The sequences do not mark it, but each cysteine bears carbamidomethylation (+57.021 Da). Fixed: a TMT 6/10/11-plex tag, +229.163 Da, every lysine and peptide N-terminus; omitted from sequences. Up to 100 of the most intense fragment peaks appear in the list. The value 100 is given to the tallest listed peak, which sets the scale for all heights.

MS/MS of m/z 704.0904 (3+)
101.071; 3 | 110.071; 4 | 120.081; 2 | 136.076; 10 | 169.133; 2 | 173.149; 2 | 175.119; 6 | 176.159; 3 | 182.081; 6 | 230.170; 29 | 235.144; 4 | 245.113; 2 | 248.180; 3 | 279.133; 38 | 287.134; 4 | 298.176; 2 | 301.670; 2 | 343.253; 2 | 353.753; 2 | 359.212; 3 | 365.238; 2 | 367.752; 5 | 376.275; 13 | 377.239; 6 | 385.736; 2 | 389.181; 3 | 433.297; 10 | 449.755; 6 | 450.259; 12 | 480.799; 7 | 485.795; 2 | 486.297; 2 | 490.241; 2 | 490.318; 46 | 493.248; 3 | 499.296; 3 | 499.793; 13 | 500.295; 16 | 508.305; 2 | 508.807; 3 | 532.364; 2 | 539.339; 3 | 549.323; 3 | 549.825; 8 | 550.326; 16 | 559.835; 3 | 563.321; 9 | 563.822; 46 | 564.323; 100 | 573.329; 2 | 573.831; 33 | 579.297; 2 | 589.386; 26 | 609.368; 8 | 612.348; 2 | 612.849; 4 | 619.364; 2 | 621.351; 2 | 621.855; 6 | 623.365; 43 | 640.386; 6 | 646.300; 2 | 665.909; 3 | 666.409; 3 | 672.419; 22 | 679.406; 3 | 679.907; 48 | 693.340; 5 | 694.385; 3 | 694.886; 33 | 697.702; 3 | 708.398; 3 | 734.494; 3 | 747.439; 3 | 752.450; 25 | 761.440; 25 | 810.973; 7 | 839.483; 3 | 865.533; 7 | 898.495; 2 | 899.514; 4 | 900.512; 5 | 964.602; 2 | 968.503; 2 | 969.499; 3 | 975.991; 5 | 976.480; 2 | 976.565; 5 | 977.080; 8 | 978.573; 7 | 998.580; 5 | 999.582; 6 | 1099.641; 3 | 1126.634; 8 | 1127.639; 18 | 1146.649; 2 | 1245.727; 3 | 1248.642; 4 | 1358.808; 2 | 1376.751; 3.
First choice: FKPEGEVIYVGGK
Certainty: confident, 99%
PTMs: only the fixed ones
Formula: C91[13C]12H163N18[15N]3O25
Explained intensity: 39%
Backbone bonds with an ion: 10 of 12
Source protein: Heterodisulfide reductase subunit E (DQK91_00245, A0A6P1ZPE2)
Position in protein: 188-200
Precursor neutral mass: 2109.249 Da
Peak labels: 120.081 (imm(F)), 136.076 (imm(Y)), 230.170 (tag ion), 367.752 (b2²⁺), 376.275 (y1), 377.239 (b1), 433.297 (y2), 480.799 (b4²⁺), 490.318 (y3), 573.831 (b6²⁺), 589.386 (y4), 623.365 (b7²⁺), 679.907 (b8²⁺), 734.494 (b2), 752.450 (y5), 761.440 (b9²⁺), 810.973 (b10²⁺), 839.483 (b11²⁺), 865.533 (y6), 964.602 (y7), 1146.649 (b6), 1245.727 (b7), 1358.808 (b8), 1376.751 (y11)

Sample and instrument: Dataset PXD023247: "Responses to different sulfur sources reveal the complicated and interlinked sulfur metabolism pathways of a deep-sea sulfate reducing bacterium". Organism of origin: Oceanidesulfovibrio marinus. The sample: run type: fraction series; strain: CS1; material: cells. Protease for the digest: trypsin. Instrument = Q Exactive Plus; fragmentation = HCD.